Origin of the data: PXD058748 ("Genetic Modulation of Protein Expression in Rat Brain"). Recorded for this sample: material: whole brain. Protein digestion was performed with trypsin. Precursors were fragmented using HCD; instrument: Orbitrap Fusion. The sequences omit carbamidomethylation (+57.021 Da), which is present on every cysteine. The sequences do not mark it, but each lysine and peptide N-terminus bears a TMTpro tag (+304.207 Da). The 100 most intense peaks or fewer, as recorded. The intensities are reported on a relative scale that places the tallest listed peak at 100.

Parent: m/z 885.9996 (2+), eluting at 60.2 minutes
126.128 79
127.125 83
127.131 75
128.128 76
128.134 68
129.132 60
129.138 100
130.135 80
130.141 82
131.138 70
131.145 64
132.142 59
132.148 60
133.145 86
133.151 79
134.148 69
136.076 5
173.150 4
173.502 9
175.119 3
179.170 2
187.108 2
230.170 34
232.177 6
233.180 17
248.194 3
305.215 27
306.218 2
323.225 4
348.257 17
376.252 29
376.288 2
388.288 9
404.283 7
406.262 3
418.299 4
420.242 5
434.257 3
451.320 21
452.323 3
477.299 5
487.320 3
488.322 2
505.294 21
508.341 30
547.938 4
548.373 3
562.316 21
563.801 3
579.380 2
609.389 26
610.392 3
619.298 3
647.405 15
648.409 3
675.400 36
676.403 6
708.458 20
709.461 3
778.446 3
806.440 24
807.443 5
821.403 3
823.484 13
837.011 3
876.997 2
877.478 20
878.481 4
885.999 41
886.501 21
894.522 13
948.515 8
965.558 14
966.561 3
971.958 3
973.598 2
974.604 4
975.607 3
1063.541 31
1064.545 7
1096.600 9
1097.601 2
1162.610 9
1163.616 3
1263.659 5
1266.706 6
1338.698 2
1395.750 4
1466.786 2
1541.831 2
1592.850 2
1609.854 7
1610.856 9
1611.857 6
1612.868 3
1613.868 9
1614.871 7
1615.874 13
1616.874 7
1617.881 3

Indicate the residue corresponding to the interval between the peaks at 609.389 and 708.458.
The residue matching the gap of 99.069 is valine (V), residue mass 99.068.

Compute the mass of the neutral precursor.
That works out to 1769.985 Da: (m/z − 1.00728) × 2.

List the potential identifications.
AEGLMAADVTGK
Match confidence: 99%

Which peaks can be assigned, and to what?
129.14 (tag reporter), 133.15 (tag reporter), 127.13 (tag reporter), 130.14 (tag reporter), 130.14 (tag reporter), 133.15 (tag reporter), 126.13 (tag reporter), 128.13 (tag reporter), 127.13 (tag reporter), 131.14 (tag reporter), 134.15 (tag reporter), 128.13 (tag reporter), 131.15 (tag reporter), 132.15 (tag reporter), 129.13 (tag reporter), 132.14 (tag reporter), 886.00 (parent^2+), 675.40 (b4), 1063.54 (b8), 508.34 (y2), 376.25 (b1), 305.22 (cleaved tag), 609.39 (y3), 806.44 (b5), 562.32 (b3), 451.32 (y1), 505.29 (b2), 886.50 (parent^2+ 13C), 708.46 (y4), 877.48 (b6), 348.26 (a1), 647.41 (a4), 965.56 (y7), 823.48 (y5), 894.52 (y6), 1162.61 (b9), 1096.60 (y8), 948.52 (b7), 1064.55 (b8 13C), 1266.71 (y10), 676.40 (b4 13C), 807.44 (b5 13C), 477.30 (a2), 1263.66 (b10), 1395.75 (y11), 878.48 (b6 13C), 709.46 (y4 13C), 1163.62 (b9 13C), 778.45 (a5), 966.56 (y7 13C), 610.39 (y3 13C), 452.32 (y1 13C), 648.41 (a4 13C), 877.00 (parent-H2O^2+), 306.22 (cleaved tag 13C), 1097.60 (y8 13C)

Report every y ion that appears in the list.
y1, y2, y3, y4, y5, y6, y7, y8, y10 and y11.

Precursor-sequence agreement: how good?
Using the theoretical m/z of 885.9994, one obtains an error of +0.2 ppm.

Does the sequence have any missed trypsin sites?
Count: 0.

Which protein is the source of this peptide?
Multiple C2 and transmembrane domain-containing protein 1 (Mctp1, D4ABL6), residues 582 to 593.